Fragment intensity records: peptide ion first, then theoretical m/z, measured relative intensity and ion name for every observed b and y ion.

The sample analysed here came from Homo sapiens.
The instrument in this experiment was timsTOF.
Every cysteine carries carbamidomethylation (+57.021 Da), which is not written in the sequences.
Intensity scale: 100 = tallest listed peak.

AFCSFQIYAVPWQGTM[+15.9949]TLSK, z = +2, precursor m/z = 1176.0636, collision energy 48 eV
1. 234.145: 78 y2+
2. 347.229: 39 y3+
3. 379.143: 47 b3+
4. 696.360: 37 y6+
5. 741.302: 37 b6+
6. 753.381: 40 y7+
7. 854.387: 57 b7+
8. 881.440: 59 y8+
9. 1017.450: 52 b8+
10. 1067.519: 75 y9+
11. 1088.487: 50 b9+
12. 1164.572: 100 y10+
13. 1187.555: 62 b10+
14. 1263.640: 29 y11+
15. 1334.677: 36 y12+
16. 1497.741: 21 y13+

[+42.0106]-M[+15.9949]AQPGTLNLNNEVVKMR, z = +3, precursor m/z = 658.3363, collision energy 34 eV
1. 438.242: 44 y7++
2. 551.805: 41 y9++
3. 608.827: 17 y10++
4. 644.271: 26 b6+
5. 834.425: 17 b15++
6. 875.477: 80 y7+
7. 989.520: 100 y8+
8. 1098.525: 16 b10+
9. 1102.604: 26 y9+

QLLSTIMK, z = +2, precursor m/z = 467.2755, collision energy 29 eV
1. 242.150: 14 b2+
2. 278.153: 31 y2+
3. 391.237: 38 y3+
4. 492.285: 19 y4+
5. 543.314: 21 b5+
6. 579.317: 100 y5+
7. 656.398: 16 b6+
8. 692.401: 96 y6+
9. 787.438: 32 b7+
10. 805.485: 33 y7+

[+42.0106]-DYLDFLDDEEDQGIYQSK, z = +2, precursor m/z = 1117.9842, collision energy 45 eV
1. 234.145: 100 y2+
2. 321.108: 64 b2+
3. 362.203: 55 y3+
4. 434.192: 54 b3+
5. 525.267: 27 y4+
6. 549.219: 60 b4+
7. 638.351: 37 y5+
8. 695.372: 57 y6+
9. 696.288: 42 b5+
10. 809.372: 32 b6+
11. 823.431: 29 y7+
12. 924.399: 32 b7+
13. 938.458: 32 y8+
14. 1168.468: 46 b9+
15. 1196.543: 18 y10+
16. 1426.597: 25 y12+
17. 1539.681: 25 y13+
18. 1686.749: 31 y14+

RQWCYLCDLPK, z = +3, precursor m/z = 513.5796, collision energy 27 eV
1. 244.166: 35 y2+
2. 316.142: 74 b4++
3. 357.250: 49 y3+
4. 454.216: 94 b6++
5. 471.246: 100 b3+
6. 472.277: 46 y4+
7. 631.277: 42 b4+
8. 632.307: 75 y5+
9. 745.391: 33 y6+
10. 794.340: 72 b5+
11. 907.424: 45 b6+
12. 908.455: 57 y7+

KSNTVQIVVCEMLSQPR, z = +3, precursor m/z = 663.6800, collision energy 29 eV
1. 272.172: 41 y2+
2. 435.756: 58 b8++
3. 487.262: 54 y4+
4. 510.734: 100 y8++
5. 530.293: 81 b5+
6. 600.346: 67 y5+
7. 629.827: 95 b11++
8. 658.352: 34 b6+
9. 695.347: 44 b12++
10. 731.387: 69 y6+
11. 771.436: 62 b7+
12. 795.405: 54 b14++
13. 860.429: 32 y7+
14. 870.504: 37 b8+
15. 969.573: 19 b9+
16. 1020.460: 47 y8+
17. 1119.529: 28 y9+
18. 1258.646: 21 b11+
19. 1389.687: 22 b12+

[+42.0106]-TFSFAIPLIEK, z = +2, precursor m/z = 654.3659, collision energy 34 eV
1. 276.155: 53 y2+
2. 291.134: 81 b2+
3. 378.166: 27 b3+
4. 389.239: 38 y3+
5. 502.324: 46 y4+
6. 596.271: 54 b5+
7. 599.376: 100 y5+
8. 709.356: 22 b6+
9. 712.460: 37 y6+
10. 783.497: 55 y7+
11. 930.566: 60 y8+
12. 1017.598: 63 y9+
13. 1164.666: 38 y10+

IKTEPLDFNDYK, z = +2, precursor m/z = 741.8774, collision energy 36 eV
1. 242.186: 31 b2+
2. 310.176: 50 y2+
3. 343.234: 42 b3+
4. 472.277: 52 b4+
5. 539.246: 61 y4+
6. 686.314: 34 y5+
7. 797.440: 28 b7+
8. 801.341: 36 y6+
9. 914.425: 28 y7+
10. 1011.478: 42 y8+
11. 1140.521: 68 y9+
12. 1173.579: 38 b10+
13. 1241.568: 100 y10+
14. 1336.642: 43 b11+
15. 1369.663: 28 y11+

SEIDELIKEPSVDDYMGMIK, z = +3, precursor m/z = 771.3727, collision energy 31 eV
1. 260.197: 14 y2+
2. 330.166: 60 b3+
3. 445.193: 32 b4+
4. 448.259: 41 y4+
5. 529.274: 28 b9++
6. 536.246: 19 y9++
7. 574.235: 43 b5+
8. 577.801: 32 b10++
9. 579.299: 81 y5+
10. 621.317: 33 b11++
11. 628.289: 100 y11++
12. 670.851: 31 b12++
13. 687.320: 53 b6+
14. 692.810: 78 y12++
15. 728.364: 41 b13++
16. 742.363: 31 y6+
17. 756.857: 37 y13++
18. 785.878: 14 b14++
19. 800.404: 34 b7+
20. 813.399: 40 y14++
21. 857.390: 64 y7+
22. 867.409: 26 b15++
23. 869.941: 47 y15++
24. 928.499: 14 b8+
25. 932.930: 55 b16++
26. 934.463: 36 y16++
27. 961.440: 37 b17++
28. 972.417: 35 y8+
29. 991.976: 83 y17++
30. 1048.518: 56 y18++
31. 1057.541: 23 b9+
32. 1071.485: 28 y9+
33. 1083.503: 50 b19++
34. 1113.039: 25 y19++
35. 1158.517: 56 y10+
36. 1241.626: 24 b11+
37. 1255.570: 33 y11+
38. 1340.694: 24 b12+
39. 1384.612: 16 y12+
40. 1570.748: 15 b14+

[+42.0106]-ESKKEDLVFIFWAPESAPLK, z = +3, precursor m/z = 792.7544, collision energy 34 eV
1. 259.092: 15 b2+
2. 260.197: 23 y2+
3. 357.250: 43 y3+
4. 371.211: 51 y7++
5. 428.287: 22 y4+
6. 486.256: 7 b8++
7. 499.769: 25 y9++
8. 515.319: 21 y5+
9. 559.790: 44 b9++
10. 573.303: 19 y10++
11. 616.332: 38 b10++
12. 629.845: 33 y11++
13. 644.325: 9 b5+
14. 644.361: 23 y6+
15. 689.866: 36 b11++
16. 703.379: 9 y12++
17. 741.414: 100 y7+
18. 782.906: 31 b12++
19. 812.451: 85 y8+
20. 818.424: 26 b13++
21. 872.436: 38 b7+
22. 931.472: 9 b15++
23. 931.490: 25 y16++
24. 971.504: 20 b8+
25. 998.531: 61 y9+
26. 1010.507: 25 b17++
27. 1059.033: 19 b18++
28. 1059.585: 33 y18++
29. 1118.573: 22 b9+
30. 1145.599: 14 y10+
31. 1231.657: 12 b10+
32. 1258.683: 11 y11+
33. 1378.725: 12 b11+
34. 1635.842: 10 b13+

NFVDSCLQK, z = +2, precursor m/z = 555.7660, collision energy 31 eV
1. 262.119: 42 b2+
2. 275.171: 30 y2+
3. 361.187: 52 b3+
4. 388.255: 38 y3+
5. 548.286: 35 y4+
6. 635.318: 45 y5+
7. 750.345: 100 y6+
8. 849.413: 78 y7+
9. 964.419: 25 b8+
10. 996.482: 21 y8+